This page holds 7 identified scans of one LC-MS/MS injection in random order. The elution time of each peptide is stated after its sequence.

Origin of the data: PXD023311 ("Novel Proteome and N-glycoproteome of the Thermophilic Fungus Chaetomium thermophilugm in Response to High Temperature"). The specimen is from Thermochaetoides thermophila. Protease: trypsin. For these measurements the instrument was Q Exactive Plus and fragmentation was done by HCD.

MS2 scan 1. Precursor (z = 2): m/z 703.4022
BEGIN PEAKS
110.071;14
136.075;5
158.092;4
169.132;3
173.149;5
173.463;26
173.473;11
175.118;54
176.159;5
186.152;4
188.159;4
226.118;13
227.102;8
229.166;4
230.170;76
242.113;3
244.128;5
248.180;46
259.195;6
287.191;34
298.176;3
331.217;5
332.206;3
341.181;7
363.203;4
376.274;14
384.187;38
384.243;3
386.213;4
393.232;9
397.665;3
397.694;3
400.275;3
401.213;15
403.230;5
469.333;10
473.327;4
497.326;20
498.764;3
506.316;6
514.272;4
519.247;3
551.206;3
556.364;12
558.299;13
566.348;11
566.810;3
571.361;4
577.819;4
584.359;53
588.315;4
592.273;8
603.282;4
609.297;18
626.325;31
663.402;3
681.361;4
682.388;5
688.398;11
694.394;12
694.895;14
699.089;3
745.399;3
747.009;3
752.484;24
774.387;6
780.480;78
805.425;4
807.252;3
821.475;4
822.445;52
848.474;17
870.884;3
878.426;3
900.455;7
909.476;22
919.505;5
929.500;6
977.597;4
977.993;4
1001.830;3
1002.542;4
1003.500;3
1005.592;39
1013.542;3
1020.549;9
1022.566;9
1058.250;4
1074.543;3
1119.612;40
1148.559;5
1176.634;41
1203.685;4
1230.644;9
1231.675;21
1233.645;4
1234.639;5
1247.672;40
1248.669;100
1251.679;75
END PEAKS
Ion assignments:
mz,ion
175.118,y1 +R
401.213,y3 +PE
626.325,y5 +PQ
363.203,y6++ +V
822.445,y7 +P
909.476,y8 +S
1022.566,y9 +L
1119.612,y10 +P
287.191,b1 +[+229.1629]-G
384.243,b2 +P
497.326,b3 +L
584.359,b4 +S
780.480,b6 +PV
1005.592,b8 +PQ
1231.675,b10 +PE
158.092,y1-NH3
384.187,y3-NH3
609.297,y5-NH3
805.425,y7-NH3
566.348,b4-H2O
663.402,b5-H2O
259.195,a1
469.333,a3
556.364,a4
752.484,a6
977.597,a8
1203.685,a10
694.394,precursor-H2O++
694.895,precursor-NH3++
226.118,int. PQ
227.102,int. PE
298.176,int. PLS
230.170,intact tag
Matches:
1. [+229.1629]-GPLSPVPQPER (high)
RT (min): 16.0

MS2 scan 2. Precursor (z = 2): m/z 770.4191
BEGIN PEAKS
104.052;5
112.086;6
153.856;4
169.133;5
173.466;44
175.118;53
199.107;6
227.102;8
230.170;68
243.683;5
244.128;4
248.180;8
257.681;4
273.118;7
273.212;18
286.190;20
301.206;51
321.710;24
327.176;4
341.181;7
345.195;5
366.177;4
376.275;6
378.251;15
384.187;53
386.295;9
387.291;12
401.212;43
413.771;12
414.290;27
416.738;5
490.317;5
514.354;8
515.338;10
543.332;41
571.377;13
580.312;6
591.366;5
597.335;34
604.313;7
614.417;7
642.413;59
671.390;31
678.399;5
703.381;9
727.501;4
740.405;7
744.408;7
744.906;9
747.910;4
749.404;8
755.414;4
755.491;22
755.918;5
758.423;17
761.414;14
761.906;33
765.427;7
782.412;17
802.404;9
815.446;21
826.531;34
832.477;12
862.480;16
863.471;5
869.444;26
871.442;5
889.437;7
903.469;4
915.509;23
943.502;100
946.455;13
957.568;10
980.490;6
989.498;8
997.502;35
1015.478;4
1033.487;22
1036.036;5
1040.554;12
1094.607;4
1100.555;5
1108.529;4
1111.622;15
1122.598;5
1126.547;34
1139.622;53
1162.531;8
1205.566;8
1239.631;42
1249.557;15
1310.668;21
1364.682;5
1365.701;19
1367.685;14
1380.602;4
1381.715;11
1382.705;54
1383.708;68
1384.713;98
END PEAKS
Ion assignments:
mz,ion
175.118,y1 +R
401.212,y3 +PE
597.335,y5 +PV
782.412,y7 +GQ
869.444,y8 +S
997.502,y9 +Q
1126.547,y10 +E
1239.631,y11 +L
301.206,b1 +[+229.1629]-A
414.290,b2 +L
543.332,b3 +E
671.390,b4 +Q
758.423,b5 +S
815.446,b6 +G
943.502,b7 +Q
1040.554,b8 +P
1139.622,b9 +V
384.187,y3-NH3
580.312,y5-NH3
1108.529,y10-H2O
740.405,b5-H2O
1122.598,b9-NH3
273.212,a1
386.295,a2
515.338,a3
915.509,a7
1111.622,a9
761.414,precursor-H2O++
761.906,precursor-NH3++
199.107,int. PE-CO
227.102,int. PE
273.118,int. QSG
112.086,imm. R-NH3
230.170,intact tag
Matches:
1. [+229.1629]-ALEQSGQPVPER (high)
RT (min): 12.0

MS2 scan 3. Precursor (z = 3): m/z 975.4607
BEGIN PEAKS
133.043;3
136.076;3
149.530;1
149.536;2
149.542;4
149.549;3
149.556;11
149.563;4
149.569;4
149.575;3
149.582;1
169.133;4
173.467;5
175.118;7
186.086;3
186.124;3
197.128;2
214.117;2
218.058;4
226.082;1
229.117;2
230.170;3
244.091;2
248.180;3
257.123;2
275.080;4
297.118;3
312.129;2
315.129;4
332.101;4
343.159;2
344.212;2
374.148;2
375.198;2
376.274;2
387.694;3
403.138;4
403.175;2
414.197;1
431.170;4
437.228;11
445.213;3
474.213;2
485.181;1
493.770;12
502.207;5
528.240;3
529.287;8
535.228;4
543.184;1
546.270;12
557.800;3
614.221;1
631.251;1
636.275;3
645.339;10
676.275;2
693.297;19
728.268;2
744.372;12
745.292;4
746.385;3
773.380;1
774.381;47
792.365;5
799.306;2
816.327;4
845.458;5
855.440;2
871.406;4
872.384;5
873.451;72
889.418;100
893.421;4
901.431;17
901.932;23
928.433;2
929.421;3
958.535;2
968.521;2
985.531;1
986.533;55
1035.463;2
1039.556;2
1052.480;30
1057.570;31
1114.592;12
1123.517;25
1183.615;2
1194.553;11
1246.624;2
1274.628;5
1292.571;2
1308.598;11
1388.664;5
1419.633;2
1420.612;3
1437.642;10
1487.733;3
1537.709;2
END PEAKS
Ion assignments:
mz,ion
175.118,y1 +R
375.198,y3 +AE
535.228,y4 +C[+57.0215]
636.275,y5 +T
693.297,y6 +G
792.365,y7 +V
889.418,y8 +P
445.213,y8++
1052.480,y9 +Y
1123.517,y10 +A
1194.553,y11 +A
1308.598,y12 +N
1437.642,y13 +E
344.212,b1 +[+229.1629]-N
546.270,b3 +SD
645.339,b4 +V
774.381,b5 +E
873.451,b6 +V
986.533,b7 +I
1057.570,b8 +A
1114.592,b9 +G
1274.628,b10 +C[+57.0215]
1388.664,b11 +N
1487.733,b12 +V
676.275,y6-NH3
871.406,y8-H2O
872.384,y8-NH3
1035.463,y9-NH3
1419.633,y13-H2O
1420.612,y13-NH3
855.440,b6-H2O
968.521,b7-H2O
1039.556,b8-H2O
746.385,a5
845.458,a6
958.535,a7
1246.624,a10
169.133,int. PV-CO
186.086,int. NA
186.124,int. NV-CO
197.128,int. PV
214.117,int. NV
218.058,int. GC[+57.0215]
226.082,int. EN-H2O
229.117,int. VE
244.091,int. EN
257.123,int. NAA
275.080,int. C[+57.0215]N
297.118,int. ENA-H2O
315.129,int. ENA
332.101,int. GC[+57.0215]N
343.159,int. NVE
374.148,int. C[+57.0215]NV
403.138,int. AGC[+57.0215]N
414.197,int. VENA
431.170,int. GC[+57.0215]NV
133.043,imm. C(cam)
136.076,imm. Y
230.170,intact tag
Matches:
1. [+229.1629]-NSDVEVIAGC[+57.0215]NVENAAYPVGTC[+57.0215]AER (high)
RT (min): 22.5

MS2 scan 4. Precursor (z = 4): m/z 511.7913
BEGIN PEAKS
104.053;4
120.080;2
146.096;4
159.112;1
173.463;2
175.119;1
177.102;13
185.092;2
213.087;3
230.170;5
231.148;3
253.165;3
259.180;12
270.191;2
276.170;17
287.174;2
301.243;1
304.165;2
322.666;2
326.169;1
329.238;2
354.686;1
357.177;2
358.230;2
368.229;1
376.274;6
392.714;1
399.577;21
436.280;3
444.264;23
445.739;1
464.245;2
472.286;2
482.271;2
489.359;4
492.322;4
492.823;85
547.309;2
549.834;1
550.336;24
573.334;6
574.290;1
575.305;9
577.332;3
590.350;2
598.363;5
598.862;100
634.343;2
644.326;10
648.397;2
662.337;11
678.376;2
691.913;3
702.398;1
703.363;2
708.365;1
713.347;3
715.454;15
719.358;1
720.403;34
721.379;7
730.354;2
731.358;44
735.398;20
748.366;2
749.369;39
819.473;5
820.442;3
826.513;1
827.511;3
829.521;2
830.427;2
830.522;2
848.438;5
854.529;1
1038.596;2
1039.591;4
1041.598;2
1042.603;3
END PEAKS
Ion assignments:
mz,ion
376.274,y1 +K[+229.1629]
489.359,y2 +L
715.454,y4 +PE
358.230,y4++
436.280,y5++ +R
492.823,y6++ +I
550.336,y7++ +D
598.862,y8++ +P
399.577,y8+++
648.397,y9++ +V
691.913,y10++ +S
329.238,b1 +[+229.1629]-V
444.264,b2 +D
575.305,b3 +M
662.337,b4 +S
749.369,b5 +S
848.438,b6 +V
854.529,y5-NH3
590.350,y8-NH3++
644.326,b4-H2O
731.358,b5-H2O
830.427,b6-H2O
301.243,a1
547.309,a3
634.343,a4
820.442,a6
185.092,int. PD-CO
213.087,int. PD
270.191,int. IR
326.169,int. PDI
482.271,int. PDIR
708.365,int. PDIRPE
104.053,imm. M
230.170,intact tag
Matches:
1. [+229.1629]-VDMSSVPDIRPELK[+229.1629] (high)
RT (min): 24.3

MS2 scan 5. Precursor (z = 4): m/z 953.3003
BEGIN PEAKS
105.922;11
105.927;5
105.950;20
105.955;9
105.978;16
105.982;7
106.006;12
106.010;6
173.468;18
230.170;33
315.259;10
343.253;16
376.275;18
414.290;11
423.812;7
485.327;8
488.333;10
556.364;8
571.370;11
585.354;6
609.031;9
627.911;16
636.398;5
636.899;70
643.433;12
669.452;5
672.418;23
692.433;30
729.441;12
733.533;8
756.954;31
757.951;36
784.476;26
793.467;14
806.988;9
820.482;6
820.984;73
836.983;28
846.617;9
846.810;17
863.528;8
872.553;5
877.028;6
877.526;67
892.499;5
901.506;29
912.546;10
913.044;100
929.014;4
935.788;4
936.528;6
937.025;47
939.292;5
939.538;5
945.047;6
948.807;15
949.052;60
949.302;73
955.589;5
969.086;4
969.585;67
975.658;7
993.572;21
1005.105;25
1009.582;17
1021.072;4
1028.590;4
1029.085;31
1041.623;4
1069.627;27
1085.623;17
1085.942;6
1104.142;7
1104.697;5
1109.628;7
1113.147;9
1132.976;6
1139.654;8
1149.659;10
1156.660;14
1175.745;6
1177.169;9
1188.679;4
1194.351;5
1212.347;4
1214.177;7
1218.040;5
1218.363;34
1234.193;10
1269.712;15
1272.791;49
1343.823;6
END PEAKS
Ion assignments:
mz,ion
376.275,y1 +K[+229.1629]
733.533,y2 +K[+229.1629]
846.617,y3 +L
423.812,y3++
975.658,y4 +E
488.333,y4++
1104.697,y5 +E
1175.745,y6 +A
1272.791,y7 +P
636.899,y7++
1343.823,y8 +A
672.418,y8++
729.441,y9++ +N
757.951,y10++ +G
793.467,y11++ +A
836.983,y12++ +S
901.506,y13++ +E
937.025,y14++ +A
993.572,y15++ +I
1029.085,y16++ +A
1085.623,y17++ +I
1149.659,y18++ +Q
1214.177,y19++ +E
1009.582,y22+++ +K[+229.1629]LE
1132.976,y26+++
1156.660,y27+++ +A
343.253,b1 +[+229.1629]-I
414.290,b2 +A
485.327,b3 +A
556.364,b4 +A
669.452,b5 +I
784.476,b6 +D
571.370,b7++ +K[+229.1629]
627.911,b8++ +L
692.433,b9++ +E
756.954,b10++ +E
820.984,b11++ +Q
877.526,b12++ +I
913.044,b13++ +A
969.585,b14++ +I
1005.105,b15++ +A
1069.627,b16++ +E
1113.147,b17++ +S
1177.169,b19++ +AG
1234.193,b20++ +N
1269.712,b21++ +A
892.499,y13-H2O++
1104.142,b17-H2O++
1139.654,b18-H2O++
315.259,a1
948.807,precursor-H2O++++
949.052,precursor-NH3++++
230.170,intact tag
949.302,precursor-NH3++++ 13C
Matches:
1. [+229.1629]-IAAAIDK[+229.1629]LEEQIAIAESAGNAPAEELK[+229.1629]K[+229.1629] (high)
RT (min): 34.7

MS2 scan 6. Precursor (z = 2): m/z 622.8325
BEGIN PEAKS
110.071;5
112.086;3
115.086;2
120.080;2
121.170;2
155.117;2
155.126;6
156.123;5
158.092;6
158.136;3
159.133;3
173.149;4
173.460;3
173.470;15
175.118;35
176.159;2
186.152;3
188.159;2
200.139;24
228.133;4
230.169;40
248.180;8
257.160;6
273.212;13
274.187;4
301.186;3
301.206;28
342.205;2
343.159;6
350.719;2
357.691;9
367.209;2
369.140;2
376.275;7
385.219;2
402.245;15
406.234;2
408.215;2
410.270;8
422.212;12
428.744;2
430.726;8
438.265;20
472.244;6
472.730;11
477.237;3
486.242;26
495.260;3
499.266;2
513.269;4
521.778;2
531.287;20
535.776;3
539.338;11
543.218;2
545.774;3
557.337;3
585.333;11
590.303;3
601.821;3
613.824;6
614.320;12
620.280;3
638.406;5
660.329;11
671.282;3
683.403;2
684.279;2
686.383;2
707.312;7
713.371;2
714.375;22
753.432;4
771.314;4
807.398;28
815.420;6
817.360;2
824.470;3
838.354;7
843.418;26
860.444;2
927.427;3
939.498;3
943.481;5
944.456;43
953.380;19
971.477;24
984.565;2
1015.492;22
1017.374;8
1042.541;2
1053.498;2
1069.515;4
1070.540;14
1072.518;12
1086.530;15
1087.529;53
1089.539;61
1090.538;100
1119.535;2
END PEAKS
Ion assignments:
mz,ion
175.118,y1 +R
274.187,y2 +V
402.245,y3 +Q
531.287,y4 +E
660.329,y5 +E
807.398,y6 +F
944.456,y7 +H
472.730,y7++
301.206,b1 +[+229.1629]-A
438.265,b2 +H
585.333,b3 +F
714.375,b4 +E
357.691,b4++
843.418,b5 +E
422.212,b5++
971.477,b6 +Q
486.242,b6++
1070.540,b7 +V
535.776,b7++
158.092,y1-NH3
257.160,y2-NH3
385.219,y3-NH3
927.427,y7-NH3
477.237,b6-H2O++
273.212,a1
410.270,a2
557.337,a3
686.383,a4
815.420,a5
943.481,a6
613.824,precursor-H2O++
614.320,precursor-NH3++
200.139,int. QV-CO
228.133,int. QV
543.218,int. HFEE
110.071,imm. H
112.086,imm. R-NH3
120.080,imm. F
230.169,intact tag
Matches:
1. [+229.1629]-AHFEEQVR (high)
RT (min): 10.0

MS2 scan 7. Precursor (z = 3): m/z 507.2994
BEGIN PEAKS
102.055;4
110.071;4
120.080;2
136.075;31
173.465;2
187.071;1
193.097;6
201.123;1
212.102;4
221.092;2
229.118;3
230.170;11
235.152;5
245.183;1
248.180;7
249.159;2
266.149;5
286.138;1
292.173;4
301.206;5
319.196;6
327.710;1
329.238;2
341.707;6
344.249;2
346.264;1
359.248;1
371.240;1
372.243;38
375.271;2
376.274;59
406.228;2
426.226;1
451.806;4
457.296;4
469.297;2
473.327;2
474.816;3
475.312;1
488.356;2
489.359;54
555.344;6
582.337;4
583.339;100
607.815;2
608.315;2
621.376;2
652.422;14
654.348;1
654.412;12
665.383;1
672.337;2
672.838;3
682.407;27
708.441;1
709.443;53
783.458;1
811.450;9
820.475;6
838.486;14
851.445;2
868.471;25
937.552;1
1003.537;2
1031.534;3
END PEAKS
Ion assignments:
mz,ion
376.274,y1 +K[+229.1629]
489.359,y2 +L
245.183,y2++
652.422,y3 +Y
709.443,y4 +G
838.486,y5 +E
937.552,y6 +V
301.206,b1 +[+229.1629]-A
372.243,b2 +A
469.297,b3 +P
583.339,b4 +N
682.407,b5 +V
811.450,b6 +E
868.471,b7 +G
1031.534,b8 +Y
359.248,y1-NH3
820.475,y5-H2O
665.383,b5-NH3
851.445,b7-NH3
344.249,a2
555.344,a4
654.412,a5
783.458,a6
1003.537,a8
187.071,int. EG
193.097,int. GY-CO
201.123,int. VE-CO
212.102,int. PN
221.092,int. GY
229.118,int. VE
286.138,int. VEG
102.055,imm. E
136.075,imm. Y
230.170,intact tag
Matches:
1. [+229.1629]-AAPNVEGYLK[+229.1629] (high)
RT (min): 22.3